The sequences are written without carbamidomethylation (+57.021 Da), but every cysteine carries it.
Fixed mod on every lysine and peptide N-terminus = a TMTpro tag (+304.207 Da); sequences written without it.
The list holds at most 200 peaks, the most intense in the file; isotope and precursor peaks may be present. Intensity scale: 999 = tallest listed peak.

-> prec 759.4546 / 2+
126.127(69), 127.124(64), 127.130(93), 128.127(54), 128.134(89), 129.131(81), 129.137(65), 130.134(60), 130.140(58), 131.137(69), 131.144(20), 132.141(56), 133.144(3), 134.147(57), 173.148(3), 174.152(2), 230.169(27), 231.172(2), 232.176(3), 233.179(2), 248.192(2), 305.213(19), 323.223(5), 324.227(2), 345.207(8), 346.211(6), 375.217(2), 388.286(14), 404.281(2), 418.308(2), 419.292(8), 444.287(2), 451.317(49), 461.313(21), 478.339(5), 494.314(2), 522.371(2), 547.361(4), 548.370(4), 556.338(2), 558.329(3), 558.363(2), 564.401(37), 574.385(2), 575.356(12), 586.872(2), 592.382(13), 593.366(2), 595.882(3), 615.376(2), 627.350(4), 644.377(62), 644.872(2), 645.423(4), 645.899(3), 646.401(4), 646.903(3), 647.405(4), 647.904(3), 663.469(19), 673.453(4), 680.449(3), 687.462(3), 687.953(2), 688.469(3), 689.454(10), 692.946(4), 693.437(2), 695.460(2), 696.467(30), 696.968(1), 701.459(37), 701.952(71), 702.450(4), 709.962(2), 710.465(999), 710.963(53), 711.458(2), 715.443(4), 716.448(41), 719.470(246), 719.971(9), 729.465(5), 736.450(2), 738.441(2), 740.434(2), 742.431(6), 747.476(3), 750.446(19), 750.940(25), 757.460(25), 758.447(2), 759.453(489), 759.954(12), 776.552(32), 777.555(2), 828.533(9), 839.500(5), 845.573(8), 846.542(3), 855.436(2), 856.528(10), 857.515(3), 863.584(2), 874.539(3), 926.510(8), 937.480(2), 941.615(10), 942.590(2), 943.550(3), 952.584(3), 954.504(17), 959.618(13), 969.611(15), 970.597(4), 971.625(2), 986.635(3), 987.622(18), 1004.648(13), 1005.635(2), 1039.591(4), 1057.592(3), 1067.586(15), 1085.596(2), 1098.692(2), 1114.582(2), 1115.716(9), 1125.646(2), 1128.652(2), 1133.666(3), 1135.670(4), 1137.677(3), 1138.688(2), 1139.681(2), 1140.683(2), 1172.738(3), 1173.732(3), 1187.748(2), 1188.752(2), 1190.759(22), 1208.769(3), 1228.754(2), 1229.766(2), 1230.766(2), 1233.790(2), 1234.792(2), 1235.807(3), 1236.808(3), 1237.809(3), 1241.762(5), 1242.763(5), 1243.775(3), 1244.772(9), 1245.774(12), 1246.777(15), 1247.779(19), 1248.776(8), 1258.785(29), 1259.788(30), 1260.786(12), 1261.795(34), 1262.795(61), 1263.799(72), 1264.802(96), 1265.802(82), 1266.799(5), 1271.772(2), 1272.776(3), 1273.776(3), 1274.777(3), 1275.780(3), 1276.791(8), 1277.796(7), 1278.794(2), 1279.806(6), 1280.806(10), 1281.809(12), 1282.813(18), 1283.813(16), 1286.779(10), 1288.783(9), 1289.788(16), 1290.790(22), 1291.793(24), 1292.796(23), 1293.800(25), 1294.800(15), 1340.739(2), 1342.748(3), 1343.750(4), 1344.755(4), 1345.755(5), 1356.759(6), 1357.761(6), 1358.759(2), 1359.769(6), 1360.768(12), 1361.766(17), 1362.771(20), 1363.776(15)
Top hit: RNS(ph)LVLK
Certainty: confident, 99%
PTMs: phosphorylation on S3 | Precursor mass error: -2.7 ppm | Backbone bonds with an ion: 6 of 6 | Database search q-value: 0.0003 | Neutral mass: 1516.895 Da
Peaks accounted for: p-H3PO4++ (710.465), p++ (759.453), tag reporter (127.130), tag reporter (128.134), tag reporter (129.131), tag reporter (131.137), tag reporter (126.127), tag reporter (129.137), tag reporter (127.124), b3-H3PO4+ (644.377), tag reporter (130.134), tag reporter (130.140), tag reporter (134.147), tag reporter (132.141), tag reporter (128.127), p-H3PO4++ iso1 (710.963), y1+ (451.317), y2+ (564.401), y4+ (776.552), b4-H3PO4+ (757.460), p-NH3++ (750.940), b1+ (461.313), tag reporter (131.144), y3+ (663.469), p-H2O++ (750.446), intact tag (305.213), b5+ (954.504), b6+ (1067.586), b6-H3PO4+ (969.611), y6-H3PO4+ (959.618), b2+ (575.356), p++ iso1 (759.954), b5-H3PO4+ (856.528), a5+ (926.510), y5-H3PO4+ (845.573), a2+ (547.361), y6-H2O+ (1039.591), b2-NH3+ (558.329), tag reporter (133.144), y6+ (1057.592), y5+ (943.550), b4+ (855.436), y4+ iso1 (777.555), b5-NH3+ (937.480)

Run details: Sample conditions: fraction: 6. Digestion protease: trypsin. Spectra were acquired by HCD fragmentation.